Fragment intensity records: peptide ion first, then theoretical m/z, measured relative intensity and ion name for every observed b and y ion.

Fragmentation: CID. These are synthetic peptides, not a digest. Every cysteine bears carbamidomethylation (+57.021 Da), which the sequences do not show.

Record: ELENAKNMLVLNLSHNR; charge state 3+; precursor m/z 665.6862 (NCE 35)
<213.614, 3> "y3(2+)", <243.134, 5> "b2", <257.130, 3> "y4(2+)",
<289.162, 5> "y2", <370.694, 8> "y6(2+)", <372.177, 5> "b3",
<400.201, 3> "b7(2+)", <426.221, 26> "y3", <427.236, 33> "y7(2+)",
<465.721, 3> "b8(2+)", <476.770, 8> "y8(2+)", <513.253, 100> "y4",
<522.263, 13> "b9(2+)", <533.312, 5> "y9(2+)", <557.257, 8> "b5",
<571.797, 15> "b10(2+)", <598.832, 3> "y10(2+)", <626.337, 28> "y5",
<628.339, 8> "b11(2+)", <655.854, 10> "y11(2+)", <685.352, 5> "b6",
<719.901, 28> "y12(2+)", <740.380, 49> "y6", <741.903, 26> "b13(2+)",
<755.420, 13> "y13(2+)", <785.419, 3> "b14(2+)", <799.394, 5> "b7",
<812.441, 36> "y14(2+)", <853.464, 44> "y7", <876.962, 38> "y15(2+)",
<910.970, 8> "b16(2+)", <930.435, 10> "b8", <933.504, 3> "y16(2+)",
<952.532, 13> "y8", <1043.519, 15> "b9", <1142.587, 8> "b10"

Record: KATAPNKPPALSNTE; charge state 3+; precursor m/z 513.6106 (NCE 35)
<148.060, 2> "y1", <249.108, 3> "y2", <356.211, 8> "b7(2+)",
<372.224, 5> "b4", <404.737, 3> "b8(2+)", <450.183, 5> "y4",
<488.782, 6> "b10(2+)", <545.324, 19> "b11(2+)", <563.267, 3> "y5",
<583.320, 4> "b6", <584.304, 1> "y11(2+)", <588.840, 6> "b12(2+)",
<645.862, 29> "b13(2+)", <696.386, 100> "b14(2+)", <711.415, 11> "b7",
<828.410, 5> "y8"

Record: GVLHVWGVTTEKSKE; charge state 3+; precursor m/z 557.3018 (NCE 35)
<246.145, 4> "y4(2+)", <270.181, 5> "b3", <276.155, 5> "y2",
<310.666, 2> "y5(2+)", <361.190, 25> "y6(2+)", <363.187, 15> "y3",
<375.208, 5> "b7(2+)", <407.240, 24> "b4", <411.714, 53> "y7(2+)",
<424.742, 11> "b8(2+)", <461.248, 35> "y8(2+)", <475.266, 22> "b9(2+)",
<489.759, 15> "y9(2+)", <491.282, 27> "y4", <506.309, 47> "b5",
<525.790, 5> "b10(2+)", <582.798, 78> "y10(2+)", <620.325, 27> "y5",
<632.333, 55> "y11(2+)", <654.359, 2> "b12(2+)", <692.388, 36> "b6",
<697.875, 16> "b13(2+)", <700.862, 87> "y12(2+)", <721.373, 56> "y6",
<749.409, 53> "b7", <757.404, 96> "y13(2+)", <761.922, 100> "b14(2+)",
<822.420, 60> "y7", <848.478, 56> "b8", <921.489, 4> "y8",
<949.525, 9> "b9", <978.510, 13> "y9", <1164.589, 13> "y10",
<1179.616, 5> "b11", <1263.658, 2> "y11", <1307.711, 2> "b12"